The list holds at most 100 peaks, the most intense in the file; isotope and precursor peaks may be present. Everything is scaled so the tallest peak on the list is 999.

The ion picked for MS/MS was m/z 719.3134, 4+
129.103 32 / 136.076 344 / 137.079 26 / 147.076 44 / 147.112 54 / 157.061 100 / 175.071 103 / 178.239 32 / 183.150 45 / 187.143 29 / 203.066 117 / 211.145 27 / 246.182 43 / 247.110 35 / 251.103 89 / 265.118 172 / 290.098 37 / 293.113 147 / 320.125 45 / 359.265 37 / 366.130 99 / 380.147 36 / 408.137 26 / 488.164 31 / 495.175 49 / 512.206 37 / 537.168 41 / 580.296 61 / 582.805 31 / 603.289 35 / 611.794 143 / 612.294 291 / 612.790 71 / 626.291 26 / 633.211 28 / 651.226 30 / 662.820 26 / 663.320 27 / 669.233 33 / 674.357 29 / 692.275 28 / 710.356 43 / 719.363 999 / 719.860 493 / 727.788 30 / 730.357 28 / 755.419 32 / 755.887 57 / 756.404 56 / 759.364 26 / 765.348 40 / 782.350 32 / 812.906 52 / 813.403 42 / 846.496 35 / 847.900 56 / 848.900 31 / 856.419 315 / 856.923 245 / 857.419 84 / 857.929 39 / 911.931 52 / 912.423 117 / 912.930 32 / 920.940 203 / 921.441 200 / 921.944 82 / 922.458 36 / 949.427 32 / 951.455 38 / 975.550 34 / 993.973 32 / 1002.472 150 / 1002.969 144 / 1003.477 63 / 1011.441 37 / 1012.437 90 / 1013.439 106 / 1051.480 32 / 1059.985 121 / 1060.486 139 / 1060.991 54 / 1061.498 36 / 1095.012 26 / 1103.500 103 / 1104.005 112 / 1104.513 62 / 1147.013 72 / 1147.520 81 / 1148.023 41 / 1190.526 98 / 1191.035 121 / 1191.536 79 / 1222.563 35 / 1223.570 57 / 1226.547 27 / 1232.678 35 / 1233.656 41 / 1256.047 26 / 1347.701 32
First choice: SDYESSSDYESNYDEKETEKELVK, secure, 99%
Chemical formula: C121H180N28O53 | Monoisotopic mass: 2873.2251 Da | Matched intensity: 56% | Backbone bonds with an ion: 18 of 23 | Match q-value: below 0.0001 | Order not fixed by the main ion series: S1-D2, E15-K16, T18-E21
Assignments: y1-H2O = 129.103, imm Y = 136.076, imm Y iso1 = 137.079, y1 = 147.112, a2 = 175.071, b2 = 203.066, y2 = 246.182, internal YE-CO = 265.118, internal SSD = 290.098, internal YE = 293.113, y3 = 359.265, b3 = 366.130, internal YES = 380.147, b4 = 495.175, b6-H2O = 651.226, b6 = 669.233, y11(2+) = 674.357, y12(2+) = 755.887, y13(2+) = 812.906, y13(2+) iso1 = 813.403, y7 = 846.496, y14-NH3(2+) = 847.900, y14(2+) = 856.419, y14(2+) iso1 = 856.923, y14(2+) iso2 = 857.419, y14(2+) iso3 = 857.929, y15-H2O(2+) = 911.931, y15-NH3(2+) = 912.423, y15-NH3(2+) iso1 = 912.930, y15(2+) = 920.940, y15(2+) iso1 = 921.441, y15(2+) iso2 = 921.944, y8 = 975.550, y16-NH3(2+) = 993.973, y16(2+) = 1002.472, y16(2+) iso1 = 1002.969, y16(2+) iso2 = 1003.477, y17-NH3(2+) = 1051.480, y17(2+) = 1059.985, y17(2+) iso1 = 1060.486, y17(2+) iso2 = 1060.991, y17(2+) iso3 = 1061.498, y18-NH3(2+) = 1095.012, y18(2+) = 1103.500, y18(2+) iso1 = 1104.005, y18(2+) iso2 = 1104.513, y19(2+) = 1147.013, y19(2+) iso1 = 1147.520, y19(2+) iso2 = 1148.023, y20(2+) = 1190.526, y20(2+) iso1 = 1191.035, y20(2+) iso2 = 1191.536, y10 = 1232.678, y11 = 1347.701

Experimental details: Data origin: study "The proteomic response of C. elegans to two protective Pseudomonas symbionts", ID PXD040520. This sample is of Caenorhabditis elegans origin. Recorded for this sample: material: whole body; genotype: wild type; treatment: Pseudomonas lurida MYb11; time: 12 h post L4 (young adult); medium: peptone-free medium plates. Enzymatic digestion was performed using trypsin. Fragmentation was carried out by HCD, with Orbitrap Fusion Lumos as the instrument.